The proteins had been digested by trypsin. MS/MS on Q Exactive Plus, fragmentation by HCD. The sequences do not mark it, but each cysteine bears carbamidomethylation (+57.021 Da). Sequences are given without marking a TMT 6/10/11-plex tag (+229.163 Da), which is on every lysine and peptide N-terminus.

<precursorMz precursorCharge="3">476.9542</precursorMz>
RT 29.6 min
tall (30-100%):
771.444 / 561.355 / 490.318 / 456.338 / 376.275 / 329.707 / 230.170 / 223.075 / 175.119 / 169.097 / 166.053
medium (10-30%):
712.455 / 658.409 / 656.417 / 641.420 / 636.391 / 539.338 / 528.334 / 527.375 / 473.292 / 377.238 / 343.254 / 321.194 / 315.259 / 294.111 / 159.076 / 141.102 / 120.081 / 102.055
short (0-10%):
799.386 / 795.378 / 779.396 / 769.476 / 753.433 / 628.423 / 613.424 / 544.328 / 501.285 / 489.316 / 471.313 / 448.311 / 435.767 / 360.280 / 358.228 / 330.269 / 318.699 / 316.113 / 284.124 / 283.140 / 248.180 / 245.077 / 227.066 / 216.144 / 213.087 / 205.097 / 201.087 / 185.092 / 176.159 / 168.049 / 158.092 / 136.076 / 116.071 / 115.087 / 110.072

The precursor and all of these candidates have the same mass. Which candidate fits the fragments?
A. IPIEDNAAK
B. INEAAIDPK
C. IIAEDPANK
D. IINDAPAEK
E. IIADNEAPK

C (IIAEDPANK).

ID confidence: confident, 99%
Assignments: 490.32 y2 | 771.44 b5 | 230.17 intact tag | 376.28 y1 | 329.71 y4²⁺ | 561.36 y3 | 169.10 internal PA | 456.34 b2 | 527.38 b3 | 343.25 b1 | 141.10 internal PA-CO | 656.42 b4 | 658.41 y4 | 102.06 E immonium | 321.19 y4-NH3²⁺ | 315.26 a1 | 473.29 y2-NH3 | 185.09 internal DP-CO | 284.12 internal DPA | 316.11 internal AED | 227.07 internal ED-H2O | 245.08 internal ED | 753.43 b5-H2O | 544.33 y3-NH3 | 201.09 internal AE | 283.14 internal PAN | 213.09 internal DP | 628.42 a4